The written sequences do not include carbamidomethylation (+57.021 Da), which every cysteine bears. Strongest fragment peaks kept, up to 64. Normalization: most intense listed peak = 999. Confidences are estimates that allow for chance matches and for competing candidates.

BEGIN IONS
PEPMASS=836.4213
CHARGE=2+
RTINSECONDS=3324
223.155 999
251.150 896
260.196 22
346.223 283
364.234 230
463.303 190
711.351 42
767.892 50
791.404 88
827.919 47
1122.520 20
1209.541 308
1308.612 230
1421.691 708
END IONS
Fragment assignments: 223.155 -> a_2, 251.150 -> b_2, 260.196 -> y_2, 346.223 -> b_3-H2O, 364.234 -> b_3, 463.303 -> b_4, 711.351 -> y_12(2+), 767.892 -> y_13(2+), 791.404 -> y_6, 1122.520 -> y_9, 1209.541 -> y_10, 1308.612 -> y_11, 1421.691 -> y_12
Best hit: HILVSSEDKCNELK
Assignment confidence: very strong, 99%
PTMs: only the fixed ones | Measured neutral mass: 1670.828 Da | Order not fixed by the main ion series: S6-D8, K9-E12, L13-K14

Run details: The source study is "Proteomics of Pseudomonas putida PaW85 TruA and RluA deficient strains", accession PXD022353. Sample from Pseudomonas putida KT2440. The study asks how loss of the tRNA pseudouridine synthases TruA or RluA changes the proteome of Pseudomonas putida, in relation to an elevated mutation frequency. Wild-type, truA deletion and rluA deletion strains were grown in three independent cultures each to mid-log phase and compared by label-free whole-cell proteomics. enzyme=trypsin. Tandem mass spectra were obtained on LTQ Orbitrap XL.